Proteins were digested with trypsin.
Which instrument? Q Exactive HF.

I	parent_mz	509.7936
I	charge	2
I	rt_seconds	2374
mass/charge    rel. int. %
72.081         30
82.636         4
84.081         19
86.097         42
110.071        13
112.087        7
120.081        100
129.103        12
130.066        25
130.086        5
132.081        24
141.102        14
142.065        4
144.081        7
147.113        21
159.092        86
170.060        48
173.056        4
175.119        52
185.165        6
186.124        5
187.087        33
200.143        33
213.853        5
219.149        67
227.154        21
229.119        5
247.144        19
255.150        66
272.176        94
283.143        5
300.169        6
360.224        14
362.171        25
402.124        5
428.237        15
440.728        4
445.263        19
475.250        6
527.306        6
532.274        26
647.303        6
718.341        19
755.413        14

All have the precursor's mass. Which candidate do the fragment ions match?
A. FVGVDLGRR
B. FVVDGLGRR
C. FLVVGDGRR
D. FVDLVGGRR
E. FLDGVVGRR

D; FVDLVGGRR. The number of matched b and y ions is 2 for A, 2 for B, 2 for C, 5 for D and 2 for E.

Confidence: 0.99
Ions assigned: 175.119 = y1+; 445.263 = y4+; 247.144 = b2+; 362.171 = b3+; 475.250 = b4+; 428.237 = y4-NH3+; 527.306 = y5-NH3+; 755.413 = y7-NH3+; 219.149 = a2+; 72.081 = imm V; 86.097 = imm L/I; 112.087 = imm R-NH3; 120.081 = imm F
Apparently also in the isolation window: WIADGDNVK (2+), giving 147.113 = y1+; 300.169 = b2+; 360.224 = y3+; 532.274 = y5+; 647.303 = y6+; 718.341 = y7+